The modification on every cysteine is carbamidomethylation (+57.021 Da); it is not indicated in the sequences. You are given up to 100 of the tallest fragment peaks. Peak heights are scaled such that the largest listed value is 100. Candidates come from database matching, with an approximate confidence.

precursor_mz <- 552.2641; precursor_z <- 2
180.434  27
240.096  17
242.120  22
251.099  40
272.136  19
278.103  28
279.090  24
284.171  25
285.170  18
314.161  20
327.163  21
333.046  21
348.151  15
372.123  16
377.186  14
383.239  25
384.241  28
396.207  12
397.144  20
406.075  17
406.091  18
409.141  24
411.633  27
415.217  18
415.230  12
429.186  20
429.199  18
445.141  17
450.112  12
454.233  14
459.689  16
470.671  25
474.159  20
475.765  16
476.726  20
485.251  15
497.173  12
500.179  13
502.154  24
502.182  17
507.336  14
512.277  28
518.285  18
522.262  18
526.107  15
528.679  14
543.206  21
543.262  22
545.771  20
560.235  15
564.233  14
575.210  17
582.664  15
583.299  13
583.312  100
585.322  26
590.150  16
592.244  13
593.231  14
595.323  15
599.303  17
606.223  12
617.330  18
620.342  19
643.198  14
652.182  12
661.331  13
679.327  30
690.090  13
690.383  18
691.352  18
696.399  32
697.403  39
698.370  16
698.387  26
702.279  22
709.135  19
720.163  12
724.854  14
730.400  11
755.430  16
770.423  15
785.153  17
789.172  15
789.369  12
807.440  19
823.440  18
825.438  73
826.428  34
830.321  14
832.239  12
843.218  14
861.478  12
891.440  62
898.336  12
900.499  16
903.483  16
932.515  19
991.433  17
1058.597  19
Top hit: DYELAEVHK
Estimated confidence: firm
Modifications: none
Formula: C49H74N12O17
Calculated monoisotopic mass: 1102.5295 Da
Mass error: -14.3 ppm
Observed mass: 1102.514 Da
Specificity: one end was not made by the enzyme
Order not fixed by the main ion series: D1-Y2, H8-K9
Peak assignments: 583.312: y5, 825.438: y7, 251.099: a2, 696.399: y6, 512.277: y4, 383.239: y3, 284.171: y2, 279.090: b2, 543.262: prec-H2O++, 807.440: y7-H2O

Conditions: The sample: organism: Macaca fascicularis; material: sperm. The protease here was trypsin. Recorded on timsTOF Pro.